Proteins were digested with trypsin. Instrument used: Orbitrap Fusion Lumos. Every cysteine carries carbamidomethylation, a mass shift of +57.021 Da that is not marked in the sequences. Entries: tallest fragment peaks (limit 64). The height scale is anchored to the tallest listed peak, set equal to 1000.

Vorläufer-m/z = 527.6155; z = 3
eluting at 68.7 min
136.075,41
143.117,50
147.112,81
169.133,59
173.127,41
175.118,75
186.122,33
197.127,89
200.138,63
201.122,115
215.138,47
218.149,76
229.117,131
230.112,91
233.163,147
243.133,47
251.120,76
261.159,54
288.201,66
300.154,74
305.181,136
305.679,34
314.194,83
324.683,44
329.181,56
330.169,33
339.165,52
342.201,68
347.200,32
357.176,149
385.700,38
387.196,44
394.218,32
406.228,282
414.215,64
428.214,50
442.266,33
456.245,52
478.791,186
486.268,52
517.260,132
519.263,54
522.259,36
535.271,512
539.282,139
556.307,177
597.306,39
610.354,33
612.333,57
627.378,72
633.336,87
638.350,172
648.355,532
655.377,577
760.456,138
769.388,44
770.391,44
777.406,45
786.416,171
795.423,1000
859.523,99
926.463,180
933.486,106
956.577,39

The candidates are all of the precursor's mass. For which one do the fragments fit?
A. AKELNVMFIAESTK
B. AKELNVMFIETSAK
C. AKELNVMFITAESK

AKELNVMFIETSAK, listed as B. Matches among the b and y ions: 13 for A, 16 for B and 13 for C.

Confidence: near certain, 99%
Interpreted peaks:
y1: 147.11
b2: 200.14
y2-NH3: 201.12
int. EL-CO: 215.14
y2: 218.15
int. FI-CO: 233.16
int. EL: 243.13
int. FI: 261.16
y3: 305.18
y6 2+: 324.68
b3: 329.18
int. ELN-H2O: 339.17
int. ELN: 357.18
y4: 406.23
b4: 442.27
int. ELNV: 456.25
y5-H2O: 517.26
y5: 535.27
b5-NH3: 539.28
b5: 556.31
a6: 627.38
b6-NH3: 638.35
y6: 648.36
b6: 655.38
b7-NH3: 769.39
y7-H2O: 777.41
b7: 786.42
y7: 795.42
y8: 926.46
b8: 933.49